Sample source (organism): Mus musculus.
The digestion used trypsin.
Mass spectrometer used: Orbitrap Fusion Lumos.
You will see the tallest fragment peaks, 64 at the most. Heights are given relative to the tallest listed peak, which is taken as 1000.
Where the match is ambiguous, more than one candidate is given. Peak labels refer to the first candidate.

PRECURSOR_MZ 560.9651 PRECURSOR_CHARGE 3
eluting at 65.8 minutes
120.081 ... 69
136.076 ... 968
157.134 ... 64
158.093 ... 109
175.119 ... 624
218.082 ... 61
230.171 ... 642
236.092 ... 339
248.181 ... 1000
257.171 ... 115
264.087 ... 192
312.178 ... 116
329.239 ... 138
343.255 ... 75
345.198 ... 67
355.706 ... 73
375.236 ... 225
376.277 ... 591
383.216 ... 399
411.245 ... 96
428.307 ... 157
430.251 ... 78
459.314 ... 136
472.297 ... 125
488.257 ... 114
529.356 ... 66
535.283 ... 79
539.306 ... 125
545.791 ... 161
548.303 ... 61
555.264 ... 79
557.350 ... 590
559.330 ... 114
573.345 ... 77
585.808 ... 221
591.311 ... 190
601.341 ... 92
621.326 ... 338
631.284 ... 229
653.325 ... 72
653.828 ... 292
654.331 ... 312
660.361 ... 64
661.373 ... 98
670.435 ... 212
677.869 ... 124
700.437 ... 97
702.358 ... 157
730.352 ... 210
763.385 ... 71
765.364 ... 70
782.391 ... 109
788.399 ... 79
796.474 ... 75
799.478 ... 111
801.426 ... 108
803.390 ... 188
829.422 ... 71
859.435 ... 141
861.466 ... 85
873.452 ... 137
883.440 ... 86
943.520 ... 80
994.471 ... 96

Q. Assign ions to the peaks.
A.
| m/z | ion |
|---|---|
| 175.12 | y1 |
| 375.24 | y3 |
| 591.31 | y5 |
| 803.39 | y7 |
| 343.26 | b1 |
| 472.30 | b2 |
| 559.33 | b3 |
| 545.79 | b7++ |
| 653.83 | b9++ |
| 158.09 | y1-NH3 |
| 861.47 | b5-NH3 |
| 136.08 | Y immonium |
| 230.17 | intact tag |
| 654.33 | b9++ isotope |

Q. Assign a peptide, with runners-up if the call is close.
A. [TMT6plex]-LESYRPDTDLSR (prob. 99%)

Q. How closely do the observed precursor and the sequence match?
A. Using the theoretical m/z of 560.9633, one obtains an error of +3.2 ppm.